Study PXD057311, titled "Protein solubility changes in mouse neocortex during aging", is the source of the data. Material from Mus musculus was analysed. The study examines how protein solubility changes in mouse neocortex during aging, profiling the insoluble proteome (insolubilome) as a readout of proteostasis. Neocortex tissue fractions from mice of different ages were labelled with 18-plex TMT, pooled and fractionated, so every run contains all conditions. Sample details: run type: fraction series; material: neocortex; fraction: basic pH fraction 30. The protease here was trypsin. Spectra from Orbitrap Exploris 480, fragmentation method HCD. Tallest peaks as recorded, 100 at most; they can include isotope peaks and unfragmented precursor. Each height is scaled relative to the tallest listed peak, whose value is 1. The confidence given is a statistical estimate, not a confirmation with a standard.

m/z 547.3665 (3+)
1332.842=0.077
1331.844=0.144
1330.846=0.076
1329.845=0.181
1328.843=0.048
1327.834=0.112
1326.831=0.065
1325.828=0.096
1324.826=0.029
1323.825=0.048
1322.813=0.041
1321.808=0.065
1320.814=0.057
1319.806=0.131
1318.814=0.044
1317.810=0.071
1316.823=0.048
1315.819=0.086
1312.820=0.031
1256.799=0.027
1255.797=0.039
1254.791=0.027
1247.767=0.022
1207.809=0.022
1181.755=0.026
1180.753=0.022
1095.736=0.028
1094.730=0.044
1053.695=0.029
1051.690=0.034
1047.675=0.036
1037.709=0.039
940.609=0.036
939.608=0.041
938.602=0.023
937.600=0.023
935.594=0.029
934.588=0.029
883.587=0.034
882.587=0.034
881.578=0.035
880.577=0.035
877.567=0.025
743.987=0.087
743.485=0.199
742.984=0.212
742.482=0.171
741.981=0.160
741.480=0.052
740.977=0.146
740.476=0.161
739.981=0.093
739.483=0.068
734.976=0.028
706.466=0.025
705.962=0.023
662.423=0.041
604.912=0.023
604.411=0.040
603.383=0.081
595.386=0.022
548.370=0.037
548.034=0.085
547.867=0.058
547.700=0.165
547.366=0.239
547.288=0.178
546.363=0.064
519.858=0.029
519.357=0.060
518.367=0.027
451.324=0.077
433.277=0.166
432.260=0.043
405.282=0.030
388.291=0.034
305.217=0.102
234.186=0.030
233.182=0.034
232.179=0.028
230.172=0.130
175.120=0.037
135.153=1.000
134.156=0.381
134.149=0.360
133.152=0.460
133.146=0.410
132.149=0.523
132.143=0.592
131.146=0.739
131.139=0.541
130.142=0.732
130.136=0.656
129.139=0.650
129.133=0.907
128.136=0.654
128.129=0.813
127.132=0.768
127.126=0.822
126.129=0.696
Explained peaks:
y1+	451.324
y4+	1037.709
y4++	519.357
y5+	1094.730
y6+	1207.809
y6++	604.411
b1+	433.277
b3+	603.383
b6++	595.386
a1+	405.282
a2+	518.367
parent+++	547.366
whole tag	305.217
reporter ion	126.129
reporter ion	127.126
reporter ion	127.132
reporter ion	128.129
reporter ion	128.136
reporter ion	129.133
reporter ion	129.139
reporter ion	130.136
reporter ion	130.142
reporter ion	131.139
reporter ion	131.146
reporter ion	132.143
reporter ion	132.149
reporter ion	133.146
reporter ion	133.152
reporter ion	134.149
reporter ion	134.156
reporter ion	135.153
y4++ 13C	519.858
parent+++ 13C	547.700
parent+++ 13C2	548.034
parent+++ 13C3	548.370
y6++ 13C	604.912
y5+ 13C	1095.736
Putative peptide: [TMTpro]-QLGPGK[TMTpro]K[TMTpro]
Match probability: 85%
Lower-ranked matches: something else - 15%
Chemical formula: C56[13C]21H133N13[15N]6O18 | Precursor mass error: +10.6 ppm | Bond coverage: 4 of 6 | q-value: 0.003 | Source protein: Excitatory amino acid transporter 2 (Slc1a2, P43006) | Residues: 152-158 | Species: Mus musculus | Precursor neutral mass: 1639.078 Da | Order not fixed by the main ion series: P4-K6